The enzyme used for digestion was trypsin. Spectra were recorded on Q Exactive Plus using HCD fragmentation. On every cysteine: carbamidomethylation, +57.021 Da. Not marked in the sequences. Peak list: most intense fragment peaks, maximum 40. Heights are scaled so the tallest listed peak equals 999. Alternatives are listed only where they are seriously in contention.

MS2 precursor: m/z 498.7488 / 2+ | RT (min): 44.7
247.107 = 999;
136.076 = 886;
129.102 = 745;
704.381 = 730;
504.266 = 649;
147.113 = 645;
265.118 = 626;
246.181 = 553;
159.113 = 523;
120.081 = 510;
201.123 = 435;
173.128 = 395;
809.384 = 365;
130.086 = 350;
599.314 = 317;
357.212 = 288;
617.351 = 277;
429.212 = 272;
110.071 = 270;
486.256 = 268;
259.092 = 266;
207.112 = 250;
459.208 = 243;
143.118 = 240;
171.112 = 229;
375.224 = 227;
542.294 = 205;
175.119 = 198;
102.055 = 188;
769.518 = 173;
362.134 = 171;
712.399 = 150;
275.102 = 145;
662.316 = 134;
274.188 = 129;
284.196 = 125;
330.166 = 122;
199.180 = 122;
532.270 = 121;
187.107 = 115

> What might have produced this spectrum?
{"EYSLEEVK": "99%"}

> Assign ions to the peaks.
- 147.113: y1+
- 246.181: y2+
- 375.224: y3+
- 504.266: y4+
- 617.351: y5+
- 704.381: y6+
- 129.102: y1-H2O+
- 130.086: y1-NH3+
- 357.212: y3-H2O+
- 486.256: y4-H2O+
- 275.102: b2-H2O+
- 362.134: b3-H2O+
- 102.055: a1+
- 265.118: a2+
- 173.128: int(SL-CO)
- 201.123: int(SL)
- 259.092: int(EE)
- 330.166: int(SLE)
- 459.208: int(SLEE)
- 136.076: imm Y

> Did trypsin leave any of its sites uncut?
There are none.

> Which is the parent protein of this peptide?
E3 ubiquitin-protein ligase RNF213 (RNF213, Q63HN8), residues 1579 to 1586.

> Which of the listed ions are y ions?
y1, y2, y3, y4, y5 and y6.